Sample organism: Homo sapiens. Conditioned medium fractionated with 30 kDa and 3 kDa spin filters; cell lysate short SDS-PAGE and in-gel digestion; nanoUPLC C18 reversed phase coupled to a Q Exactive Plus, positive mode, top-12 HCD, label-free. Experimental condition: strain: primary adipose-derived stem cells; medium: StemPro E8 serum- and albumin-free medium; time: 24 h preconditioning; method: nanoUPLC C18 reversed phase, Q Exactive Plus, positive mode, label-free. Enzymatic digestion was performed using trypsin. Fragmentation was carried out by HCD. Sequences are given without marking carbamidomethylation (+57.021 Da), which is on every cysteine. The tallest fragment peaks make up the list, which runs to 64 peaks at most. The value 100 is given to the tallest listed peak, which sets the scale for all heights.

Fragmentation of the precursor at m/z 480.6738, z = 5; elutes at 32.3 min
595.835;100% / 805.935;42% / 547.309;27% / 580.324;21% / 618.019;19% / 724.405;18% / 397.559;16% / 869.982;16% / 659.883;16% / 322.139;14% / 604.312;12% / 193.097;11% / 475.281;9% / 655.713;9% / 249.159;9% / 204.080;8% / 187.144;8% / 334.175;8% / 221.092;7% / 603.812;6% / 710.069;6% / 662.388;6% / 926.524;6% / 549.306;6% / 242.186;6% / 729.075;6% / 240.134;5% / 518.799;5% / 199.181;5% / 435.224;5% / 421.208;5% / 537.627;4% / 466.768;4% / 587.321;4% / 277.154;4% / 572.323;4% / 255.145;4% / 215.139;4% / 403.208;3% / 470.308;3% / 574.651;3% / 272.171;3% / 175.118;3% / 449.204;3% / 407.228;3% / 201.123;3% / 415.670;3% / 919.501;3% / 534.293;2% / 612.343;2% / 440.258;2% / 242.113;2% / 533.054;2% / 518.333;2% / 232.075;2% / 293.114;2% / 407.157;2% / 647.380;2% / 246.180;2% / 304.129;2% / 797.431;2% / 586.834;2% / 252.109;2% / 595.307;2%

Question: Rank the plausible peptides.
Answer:
  ITGYIIKYEKPGSPPREVVPR, secure, 99%

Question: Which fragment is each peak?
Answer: y1 175.118 | a2 187.144 | internal GY-CO 193.097 | b2 215.139 | internal GY 221.092 | internal PGS 242.113 | internal IK 242.186 | internal YI-CO 249.159 | y2-NH3 255.145 | y2 272.171 | internal YI 277.154 | internal YE 293.114 | internal TGY-H2O 304.129 | internal TGY 322.139 | internal GYI 334.175 | y11^3 397.559 | a4 407.228 | internal KYE 421.208 | b4 435.224 | y12^3 440.258 | y8-NH3^2 466.768 | y4 470.308 | y8^2 475.281 | internal YIIK 518.333 | y9^2 518.799 | internal IKYE 534.293 | y14^3 537.627 | y10^2 547.309 | internal KYEK 549.306 | y15^3 580.324 | y11-H2O^2 586.834 | y11-NH3^2 587.321 | y11^2 595.835 | y16^3 618.019 | y17^3 655.713 | y12^2 659.883 | b19^3 710.069 | y13^2 724.405 | y19^3 729.075 | y14^2 805.935 | y15^2 869.982 | y16^2 926.524

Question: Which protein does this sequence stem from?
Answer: Fibronectin (FN1, P02751), residues 2021 to 2041.

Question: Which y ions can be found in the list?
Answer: y1, y2, y4, y8, y9, y10, y11, y12, y13, y14, y15, y16, y17 and y19.

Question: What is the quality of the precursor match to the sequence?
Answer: Taking 480.6747 as the calculated m/z, the error equals -1.9 ppm.